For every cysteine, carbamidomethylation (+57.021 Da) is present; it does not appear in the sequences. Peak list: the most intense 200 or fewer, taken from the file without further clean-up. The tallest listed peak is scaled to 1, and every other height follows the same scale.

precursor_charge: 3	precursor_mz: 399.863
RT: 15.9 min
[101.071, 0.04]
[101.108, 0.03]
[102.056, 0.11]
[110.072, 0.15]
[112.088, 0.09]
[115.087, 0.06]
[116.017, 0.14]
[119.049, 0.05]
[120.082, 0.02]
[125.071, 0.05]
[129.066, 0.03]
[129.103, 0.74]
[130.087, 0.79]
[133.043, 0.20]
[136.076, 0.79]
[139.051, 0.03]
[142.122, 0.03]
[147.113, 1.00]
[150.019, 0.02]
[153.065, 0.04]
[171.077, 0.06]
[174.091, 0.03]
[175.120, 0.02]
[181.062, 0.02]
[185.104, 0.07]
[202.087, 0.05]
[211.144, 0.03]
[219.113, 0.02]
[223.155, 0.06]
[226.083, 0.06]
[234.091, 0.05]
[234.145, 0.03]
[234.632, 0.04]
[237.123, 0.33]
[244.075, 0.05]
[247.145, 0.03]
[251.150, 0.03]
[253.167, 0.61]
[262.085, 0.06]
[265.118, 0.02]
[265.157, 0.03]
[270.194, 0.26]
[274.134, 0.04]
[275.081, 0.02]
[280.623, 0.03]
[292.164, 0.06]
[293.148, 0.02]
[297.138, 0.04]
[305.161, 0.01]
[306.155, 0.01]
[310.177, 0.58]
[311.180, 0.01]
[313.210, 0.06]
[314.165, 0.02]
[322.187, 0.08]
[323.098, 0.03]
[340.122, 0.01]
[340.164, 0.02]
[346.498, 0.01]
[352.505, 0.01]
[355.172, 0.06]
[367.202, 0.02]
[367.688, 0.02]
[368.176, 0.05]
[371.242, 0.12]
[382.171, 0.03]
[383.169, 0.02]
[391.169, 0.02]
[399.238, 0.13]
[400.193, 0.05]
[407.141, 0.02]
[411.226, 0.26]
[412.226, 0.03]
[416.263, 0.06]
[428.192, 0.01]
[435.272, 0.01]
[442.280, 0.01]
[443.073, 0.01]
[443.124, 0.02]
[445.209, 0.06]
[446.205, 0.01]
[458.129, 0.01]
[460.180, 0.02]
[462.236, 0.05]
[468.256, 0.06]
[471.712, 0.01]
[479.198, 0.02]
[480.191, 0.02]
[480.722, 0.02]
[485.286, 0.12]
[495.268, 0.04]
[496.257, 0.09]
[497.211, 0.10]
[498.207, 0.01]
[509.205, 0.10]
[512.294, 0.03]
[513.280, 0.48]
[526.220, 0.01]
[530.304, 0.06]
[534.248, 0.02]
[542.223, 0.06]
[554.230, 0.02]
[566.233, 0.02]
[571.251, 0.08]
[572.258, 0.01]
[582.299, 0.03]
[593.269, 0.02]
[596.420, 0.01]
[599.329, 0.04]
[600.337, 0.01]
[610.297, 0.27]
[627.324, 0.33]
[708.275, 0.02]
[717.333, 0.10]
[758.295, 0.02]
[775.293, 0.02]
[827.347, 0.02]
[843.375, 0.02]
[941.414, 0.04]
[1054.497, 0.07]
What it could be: {"LRENNCTYK": 0.99}
Modifications: only the fixed ones; Intensity explained: 72%; Bonds covered: 6 of 8; Precursor neutral mass: 1196.567 Da; Order not fixed by the main ion series: L1-R2, E3-N4
Peak labels: 147.113 is y1, 130.087 is y1-NH3, 136.076 is imm(Y), 129.103 is y1-H2O, 253.167 is b2-NH3, 310.177 is y2, 513.280 is b4, 237.123 is int(TY-CO), 627.324 is b5, 610.297 is b5-NH3, 411.226 is y3, 270.194 is b2, 133.043 is imm(C(cam)), 371.242 is a3, 485.286 is a4, 102.056 is imm(E), 112.088 is imm(R-NH3), 496.257 is b4-NH3, 571.251 is y4, 292.164 is y2-H2O, 262.085 is int(CT), 400.193 is int(REN), 244.075 is int(CT-H2O), 234.091 is int(CT-CO), 599.329 is a5, 495.268 is b4-H2O, 412.226 is y3 isotope, 101.108 is imm(K), 265.118 is int(TY), 275.081 is int(NC), 391.169 is y6-H2O++, 554.230 is y4-NH3, 293.148 is y2-NH3, 314.165 is b5++, 305.161 is b5-H2O++, 572.258 is y4 isotope, 600.337 is a5 isotope, 311.180 is y2 isotope

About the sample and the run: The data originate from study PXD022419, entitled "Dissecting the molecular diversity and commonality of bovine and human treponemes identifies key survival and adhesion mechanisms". Sample conditions: organism: Treponema sp. T19; material: cell pellet. The digest was prepared with trypsin. The spectra were recorded on Q Exactive.